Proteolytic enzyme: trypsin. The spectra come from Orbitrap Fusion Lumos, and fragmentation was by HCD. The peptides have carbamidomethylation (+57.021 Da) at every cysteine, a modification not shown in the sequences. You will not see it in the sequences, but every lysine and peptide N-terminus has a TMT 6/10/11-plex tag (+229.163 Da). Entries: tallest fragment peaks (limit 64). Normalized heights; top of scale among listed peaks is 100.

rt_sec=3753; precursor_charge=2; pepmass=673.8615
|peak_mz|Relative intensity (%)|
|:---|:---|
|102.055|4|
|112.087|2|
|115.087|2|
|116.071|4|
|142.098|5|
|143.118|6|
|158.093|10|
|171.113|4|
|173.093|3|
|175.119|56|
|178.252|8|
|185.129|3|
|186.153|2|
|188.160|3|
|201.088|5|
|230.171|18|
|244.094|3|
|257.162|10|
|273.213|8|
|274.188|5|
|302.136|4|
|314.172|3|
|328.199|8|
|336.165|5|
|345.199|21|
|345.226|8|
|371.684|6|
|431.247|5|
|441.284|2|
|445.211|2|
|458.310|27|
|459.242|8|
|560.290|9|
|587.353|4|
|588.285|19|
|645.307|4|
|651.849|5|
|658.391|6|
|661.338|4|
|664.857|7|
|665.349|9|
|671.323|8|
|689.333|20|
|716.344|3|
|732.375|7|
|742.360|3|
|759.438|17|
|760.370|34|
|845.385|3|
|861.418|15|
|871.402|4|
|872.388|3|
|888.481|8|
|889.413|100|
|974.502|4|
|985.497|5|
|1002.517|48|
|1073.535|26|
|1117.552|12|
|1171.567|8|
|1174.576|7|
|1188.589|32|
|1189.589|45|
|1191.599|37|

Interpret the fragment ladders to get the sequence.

A neutral mass of 1345.708 Da follows from the precursor at m/z 673.8615 with charge 2+.

y ladder as read from the C-terminus, with water plus a proton (19.018) as the base:
y1 175.119: +156.101 = R
y2 274.188: +99.069 = V
y3 345.226: +71.038 = A
y4 458.310: +113.084 = L/I
y5 587.353: +129.043 = E
y6 658.391: +71.038 = A
y7 759.438: +101.047 = T
y8 888.481: +129.043 = E
y9 1002.517: +114.036 = N
Whole peptide (MH+) minus the last y ion: 344.20 = D with the terminal +229.16

The b ions, taken from the N-terminus, build up from a proton (1.007):
b1 345.199: +344.192 = D with the terminal +229.16
b2 459.242: +114.043 = N
b3 588.285: +129.043 = E
b4 689.333: +101.048 = T
b5 760.370: +71.037 = A
b6 889.413: +129.043 = E
b8 1073.535: +184.122 = maybe A + L/I; order not shown
Gap between the last b ion and the whole peptide (MH+, less water): 255.17 = maybe R + V; order not shown

The match is DNETAEIAVR (calculated mass 1345.704 Da). Caveat: nothing in these steps tells L from I.

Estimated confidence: secure
Identified fragments:
ion	m/z
imm(E)	102.06
imm(R-17)	112.09
internal AV-28	143.12
y1-17	158.09
internal AV	171.11
internal TA	173.09
y1	175.12
internal IA	185.13
internal AE	201.09
tag ion	230.17
internal NE	244.09
y2-17	257.16
y2	274.19
internal ETA	302.14
internal AEI	314.17
y3-17	328.20
b1	345.20
y3	345.23
a2	431.25
y4-17	441.28
y4	458.31
b2	459.24
a3	560.29
y5	587.35
b3	588.29
y6	658.39
a4	661.34
prec-18^2	664.86
prec-17^2	665.35
b4-18	671.32
b4	689.33
a5	732.38
b5-18	742.36
y7	759.44
b5	760.37
a6	861.42
b6-18	871.40
b6-17	872.39
y8	888.48
b6	889.41
y9-17	985.50
y9	1002.52
b8	1073.54